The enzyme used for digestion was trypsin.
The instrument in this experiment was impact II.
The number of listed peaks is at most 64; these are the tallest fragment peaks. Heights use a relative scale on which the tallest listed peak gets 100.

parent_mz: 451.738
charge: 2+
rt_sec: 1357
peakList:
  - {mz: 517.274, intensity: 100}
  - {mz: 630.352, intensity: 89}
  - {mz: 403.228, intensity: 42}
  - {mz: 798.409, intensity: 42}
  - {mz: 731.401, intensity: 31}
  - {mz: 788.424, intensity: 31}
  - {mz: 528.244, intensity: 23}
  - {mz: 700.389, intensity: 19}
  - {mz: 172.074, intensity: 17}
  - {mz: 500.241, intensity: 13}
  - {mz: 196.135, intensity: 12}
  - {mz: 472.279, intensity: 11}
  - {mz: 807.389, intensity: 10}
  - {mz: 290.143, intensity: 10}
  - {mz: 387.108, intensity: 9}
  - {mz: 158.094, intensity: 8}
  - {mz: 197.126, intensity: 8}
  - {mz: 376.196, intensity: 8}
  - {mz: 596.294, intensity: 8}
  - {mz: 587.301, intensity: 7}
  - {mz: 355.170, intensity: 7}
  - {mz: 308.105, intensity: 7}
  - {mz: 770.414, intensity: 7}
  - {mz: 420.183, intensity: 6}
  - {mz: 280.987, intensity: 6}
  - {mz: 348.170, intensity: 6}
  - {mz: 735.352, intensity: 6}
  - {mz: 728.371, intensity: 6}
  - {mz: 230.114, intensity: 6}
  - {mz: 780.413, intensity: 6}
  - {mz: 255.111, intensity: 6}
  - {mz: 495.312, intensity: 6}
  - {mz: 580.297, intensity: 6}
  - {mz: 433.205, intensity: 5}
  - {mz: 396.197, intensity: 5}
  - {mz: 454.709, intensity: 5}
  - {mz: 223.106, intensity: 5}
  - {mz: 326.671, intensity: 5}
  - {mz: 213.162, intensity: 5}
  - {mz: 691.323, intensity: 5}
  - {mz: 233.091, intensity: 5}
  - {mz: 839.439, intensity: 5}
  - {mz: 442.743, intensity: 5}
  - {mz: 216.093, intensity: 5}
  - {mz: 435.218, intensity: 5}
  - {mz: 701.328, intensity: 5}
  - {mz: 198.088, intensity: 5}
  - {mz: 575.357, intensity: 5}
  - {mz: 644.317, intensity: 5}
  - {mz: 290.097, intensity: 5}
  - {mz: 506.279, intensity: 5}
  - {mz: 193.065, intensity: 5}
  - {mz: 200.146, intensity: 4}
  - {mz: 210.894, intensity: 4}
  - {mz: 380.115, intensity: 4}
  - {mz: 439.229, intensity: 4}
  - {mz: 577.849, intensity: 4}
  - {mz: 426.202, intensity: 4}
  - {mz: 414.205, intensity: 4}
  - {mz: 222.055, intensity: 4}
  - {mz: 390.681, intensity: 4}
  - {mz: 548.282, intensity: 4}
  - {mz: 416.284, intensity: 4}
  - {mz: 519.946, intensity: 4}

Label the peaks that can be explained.
y2 +DR 290.143, y3 +L 403.228, y4 +N 517.274, y5 +L 630.352, y6 +T 731.401, y7 +G 788.424, b2 +NG 172.074, b5 +TLN 500.241, b7 +LD 728.371, y1-NH3 158.094, y7-H2O 770.414, b3-H2O 255.111, b6-NH3 596.294

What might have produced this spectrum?
NGTLNLDR 99%

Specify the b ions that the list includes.
b2, b5 and b7.